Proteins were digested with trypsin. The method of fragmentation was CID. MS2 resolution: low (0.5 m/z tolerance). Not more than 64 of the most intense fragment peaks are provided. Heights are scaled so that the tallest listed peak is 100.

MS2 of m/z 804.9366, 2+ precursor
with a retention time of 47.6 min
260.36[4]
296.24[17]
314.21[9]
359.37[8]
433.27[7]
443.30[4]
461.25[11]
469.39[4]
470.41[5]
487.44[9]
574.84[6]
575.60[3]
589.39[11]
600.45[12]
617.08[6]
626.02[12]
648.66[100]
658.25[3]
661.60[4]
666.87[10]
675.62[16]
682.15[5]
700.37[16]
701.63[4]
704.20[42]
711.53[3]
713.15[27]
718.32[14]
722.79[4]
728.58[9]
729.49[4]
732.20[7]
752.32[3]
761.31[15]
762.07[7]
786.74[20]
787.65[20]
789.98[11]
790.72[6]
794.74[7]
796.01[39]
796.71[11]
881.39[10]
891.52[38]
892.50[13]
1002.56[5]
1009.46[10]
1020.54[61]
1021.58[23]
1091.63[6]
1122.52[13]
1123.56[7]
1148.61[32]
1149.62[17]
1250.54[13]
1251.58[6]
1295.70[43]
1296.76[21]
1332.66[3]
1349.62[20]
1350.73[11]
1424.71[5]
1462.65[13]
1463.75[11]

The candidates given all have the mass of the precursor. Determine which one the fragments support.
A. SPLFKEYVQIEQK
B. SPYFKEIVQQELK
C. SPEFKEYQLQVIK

Option C, SPEFKEYQLQVIK. Matches among the b and y ions: 6 for A, 10 for B and 27 for C.

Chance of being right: 99%
Marked peaks: 260.36 is y2; 359.37 is y3; 487.44 is y4; 600.45 is y5; 728.58 is y6; 891.52 is y7; 1020.54 is y8; 1148.61 is y9; 574.84 is y9(2+); 1295.70 is y10; 648.66 is y10(2+); 1424.71 is y11; 713.15 is y11(2+); 761.31 is y12(2+); 314.21 is b3; 461.25 is b4; 589.39 is b5; 718.32 is b6; 881.39 is b7; 1009.46 is b8; 1122.52 is b9; 1250.54 is b10; 626.02 is b10(2+); 1349.62 is b11; 1462.65 is b12; 469.39 is y4-H2O; 470.41 is y4-NH3; 711.53 is y6-NH3; 1002.56 is y8-H2O; 296.24 is b3-H2O; 443.30 is b4-H2O; 700.37 is b6-H2O; 1332.66 is b11-NH3; 433.27 is a4; 796.01 is p-H2O(2+); 796.71 is p-NH3(2+); 729.49 is y6 M+1; 892.50 is y7 M+1; 1021.58 is y8 M+1; 1123.56 is b9 M+1; 1149.62 is y9 M+1; 1251.58 is b10 M+1; 1296.76 is y10 M+1; 1350.73 is b11 M+1; 1463.75 is b12 M+1